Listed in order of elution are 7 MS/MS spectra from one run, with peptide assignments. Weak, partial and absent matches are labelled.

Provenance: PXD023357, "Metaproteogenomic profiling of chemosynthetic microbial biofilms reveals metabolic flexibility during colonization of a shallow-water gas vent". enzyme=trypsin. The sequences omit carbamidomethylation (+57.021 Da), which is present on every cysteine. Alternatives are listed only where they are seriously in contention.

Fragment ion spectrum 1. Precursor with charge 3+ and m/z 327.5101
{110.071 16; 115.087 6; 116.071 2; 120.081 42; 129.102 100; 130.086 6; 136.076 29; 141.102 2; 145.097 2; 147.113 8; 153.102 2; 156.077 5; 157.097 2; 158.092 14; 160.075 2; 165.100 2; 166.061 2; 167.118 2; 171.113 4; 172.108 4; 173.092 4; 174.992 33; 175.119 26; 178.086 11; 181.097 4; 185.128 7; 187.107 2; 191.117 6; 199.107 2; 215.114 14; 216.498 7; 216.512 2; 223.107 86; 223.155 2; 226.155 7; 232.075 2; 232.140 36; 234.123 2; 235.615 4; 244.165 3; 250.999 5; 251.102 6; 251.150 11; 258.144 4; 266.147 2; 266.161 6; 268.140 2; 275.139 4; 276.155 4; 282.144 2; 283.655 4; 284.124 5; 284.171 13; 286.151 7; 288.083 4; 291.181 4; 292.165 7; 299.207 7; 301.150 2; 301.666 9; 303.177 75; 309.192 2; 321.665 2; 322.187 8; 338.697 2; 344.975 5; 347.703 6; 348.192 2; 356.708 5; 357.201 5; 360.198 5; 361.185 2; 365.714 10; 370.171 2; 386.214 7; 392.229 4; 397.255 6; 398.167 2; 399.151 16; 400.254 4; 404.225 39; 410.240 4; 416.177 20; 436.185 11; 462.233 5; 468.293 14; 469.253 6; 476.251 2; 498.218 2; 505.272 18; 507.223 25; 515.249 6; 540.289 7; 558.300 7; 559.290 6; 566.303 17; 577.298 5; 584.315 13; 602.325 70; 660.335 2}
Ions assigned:
m/z 175.119: y1 +R
m/z 232.140: y2 +G
m/z 303.177: y3 +A
m/z 404.225: y4 +T
m/z 505.272: y5 +T
m/z 602.325: y6 +P
m/z 301.666: y6^2
m/z 365.714: y7^2 +K
m/z 251.102: b2 +SY
m/z 476.251: b4 +KP
m/z 577.298: b5 +T
m/z 158.092: y1-NH3
m/z 215.114: y2-NH3
m/z 286.151: y3-NH3
m/z 386.214: y4-H2O
m/z 584.315: y6-H2O
m/z 356.708: y7-H2O^2
m/z 357.201: y7-NH3^2
m/z 361.185: b3-H2O
m/z 181.097: b3-H2O^2
m/z 559.290: b5-H2O
m/z 660.335: b6-H2O
m/z 223.107: a2
m/z 145.097: internal TA-CO
m/z 171.113: internal PT-CO
m/z 173.092: internal TA
m/z 199.107: internal PT
m/z 226.155: internal KP
m/z 292.165: internal YK
m/z 136.076: immonium Y
Top hit: SYKPTTAGR - high, 98%
Bonds covered: 7 of 8
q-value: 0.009

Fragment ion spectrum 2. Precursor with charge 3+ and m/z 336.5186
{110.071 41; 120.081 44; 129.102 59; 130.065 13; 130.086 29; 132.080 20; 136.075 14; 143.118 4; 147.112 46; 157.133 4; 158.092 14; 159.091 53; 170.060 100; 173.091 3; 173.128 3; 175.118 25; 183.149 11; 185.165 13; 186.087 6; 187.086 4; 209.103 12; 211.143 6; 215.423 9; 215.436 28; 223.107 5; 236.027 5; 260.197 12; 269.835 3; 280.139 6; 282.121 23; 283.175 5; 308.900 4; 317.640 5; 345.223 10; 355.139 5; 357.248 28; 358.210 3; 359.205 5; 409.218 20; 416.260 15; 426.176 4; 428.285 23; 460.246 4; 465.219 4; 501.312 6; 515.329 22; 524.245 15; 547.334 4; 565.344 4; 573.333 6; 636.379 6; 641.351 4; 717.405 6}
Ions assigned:
m/z 147.112: y1 +K
m/z 260.197: y2 +L
m/z 357.248: y3 +P
m/z 428.285: y4 +A
m/z 565.344: y5 +H
m/z 283.175: y5^2
m/z 636.379: y6 +A
m/z 129.102: y1-H2O
m/z 130.086: y1-NH3
m/z 355.139: b3-NH3
m/z 426.176: b4-NH3
m/z 282.121: b5-NH3^2
m/z 317.640: b6-NH3^2
m/z 280.139: internal AAH
m/z 110.071: immonium H
m/z 159.091: immonium W
Top hit: WNAAHAPLK - high, 98%
Bonds covered: 6 of 8
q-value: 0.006

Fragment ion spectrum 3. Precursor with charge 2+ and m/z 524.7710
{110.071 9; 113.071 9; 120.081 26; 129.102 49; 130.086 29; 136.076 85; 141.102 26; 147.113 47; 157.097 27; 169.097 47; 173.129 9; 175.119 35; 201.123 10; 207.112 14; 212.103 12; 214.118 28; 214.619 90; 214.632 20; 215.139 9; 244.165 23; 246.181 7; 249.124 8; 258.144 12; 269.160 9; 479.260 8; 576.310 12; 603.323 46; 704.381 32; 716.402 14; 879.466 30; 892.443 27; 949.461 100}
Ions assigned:
m/z 147.113: y1 +K
m/z 246.181: y2 +V
m/z 704.381: y6
m/z 892.443: y8 +GM
m/z 949.461: y9 +G
m/z 157.097: b2 +VG
m/z 214.118: b3 +G
m/z 130.086: y1-NH3
m/z 129.102: a2
Top hit: VGGMTEVEVK - high, 98%
Bonds covered: 6 of 9
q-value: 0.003

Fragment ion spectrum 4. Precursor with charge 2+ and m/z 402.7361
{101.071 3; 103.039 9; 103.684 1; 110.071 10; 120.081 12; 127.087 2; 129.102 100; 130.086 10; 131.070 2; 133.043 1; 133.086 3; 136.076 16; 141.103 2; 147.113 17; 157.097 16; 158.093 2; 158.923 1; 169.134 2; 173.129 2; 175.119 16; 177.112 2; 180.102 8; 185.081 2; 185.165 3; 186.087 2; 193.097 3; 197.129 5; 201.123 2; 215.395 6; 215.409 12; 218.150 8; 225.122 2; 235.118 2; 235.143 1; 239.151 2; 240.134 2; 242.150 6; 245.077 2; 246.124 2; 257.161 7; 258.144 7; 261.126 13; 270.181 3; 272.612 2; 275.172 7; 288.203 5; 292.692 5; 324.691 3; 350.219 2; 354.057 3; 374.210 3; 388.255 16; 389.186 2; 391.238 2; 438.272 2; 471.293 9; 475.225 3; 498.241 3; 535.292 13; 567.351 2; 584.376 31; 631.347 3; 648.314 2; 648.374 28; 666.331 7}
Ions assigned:
m/z 147.113: y1 +K
m/z 275.172: y2 +Q
m/z 388.255: y3 +L
m/z 535.292: y4 +M[Oxidation]
m/z 648.374: y5 +L
m/z 324.691: y5^2
m/z 157.097: b2 +GV
m/z 270.181: b3 +L
m/z 130.086: y1-NH3
m/z 257.161: y2-H2O
m/z 258.144: y2-NH3
m/z 471.293: y4-CH4SO
m/z 584.376: y5-CH4SO
m/z 631.347: y5-NH3
m/z 292.692: y5-CH4SO^2
m/z 129.102: a2
m/z 242.150: internal LQ
m/z 261.126: internal LM[Oxidation]
m/z 374.210: internal LM[Oxidation]L
m/z 389.186: internal M[Oxidation]LQ
m/z 101.071: immonium Q
Top hit: GVLM[Oxidation]LQK - medium, 80%; none of these - very low, 20%

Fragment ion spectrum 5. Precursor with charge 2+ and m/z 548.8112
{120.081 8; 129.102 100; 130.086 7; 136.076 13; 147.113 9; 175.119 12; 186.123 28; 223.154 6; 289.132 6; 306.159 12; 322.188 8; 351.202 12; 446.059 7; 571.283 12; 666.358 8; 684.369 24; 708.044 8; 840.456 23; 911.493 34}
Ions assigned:
m/z 147.113: y1 +K
m/z 351.202: y3 +GF
m/z 571.283: y5 +GY
m/z 684.369: y6 +L
m/z 840.456: y8 +GV
m/z 911.493: y9 +A
m/z 186.123: b2 +GK
m/z 129.102: y1-H2O
m/z 130.086: y1-NH3
m/z 120.081: immonium F
m/z 136.076: immonium Y
Top hit: GKAGVLGYGFK - high, 98%
Bonds covered: 6 of 10
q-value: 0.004

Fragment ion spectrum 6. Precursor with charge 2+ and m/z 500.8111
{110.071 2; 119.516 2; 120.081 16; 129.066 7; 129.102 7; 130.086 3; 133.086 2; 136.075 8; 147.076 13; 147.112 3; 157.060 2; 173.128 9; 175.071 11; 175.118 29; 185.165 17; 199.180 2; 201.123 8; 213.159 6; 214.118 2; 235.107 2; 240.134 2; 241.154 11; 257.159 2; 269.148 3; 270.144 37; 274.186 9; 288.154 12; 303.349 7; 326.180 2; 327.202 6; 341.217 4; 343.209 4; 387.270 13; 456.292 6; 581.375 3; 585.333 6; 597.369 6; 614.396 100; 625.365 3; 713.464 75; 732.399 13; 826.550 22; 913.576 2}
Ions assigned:
m/z 175.118: y1 +R
m/z 274.186: y2 +V
m/z 387.270: y3 +L
m/z 614.396: y5 +NL
m/z 713.464: y6 +V
m/z 826.550: y7 +L
m/z 913.576: y8 +S
m/z 175.071: b2 +SS
m/z 288.154: b3 +L
m/z 257.159: y2-NH3
m/z 597.369: y5-NH3
m/z 157.060: b2-H2O
m/z 270.144: b3-H2O
m/z 147.076: a2
m/z 173.128: internal SL-CO
m/z 185.165: internal LV-CO
m/z 201.123: internal SL
m/z 213.159: internal LV
m/z 214.118: internal VN
m/z 327.202: internal LVN
m/z 341.217: internal NLL
Top hit: SSLVNLLVR - high, 99%
Bonds covered: 7 of 8
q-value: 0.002

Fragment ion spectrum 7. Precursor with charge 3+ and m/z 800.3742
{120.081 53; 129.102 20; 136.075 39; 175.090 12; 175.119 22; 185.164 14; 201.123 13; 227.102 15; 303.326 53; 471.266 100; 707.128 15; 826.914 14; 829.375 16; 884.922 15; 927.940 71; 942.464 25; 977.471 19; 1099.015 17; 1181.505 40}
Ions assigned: none
Top hit: no confident match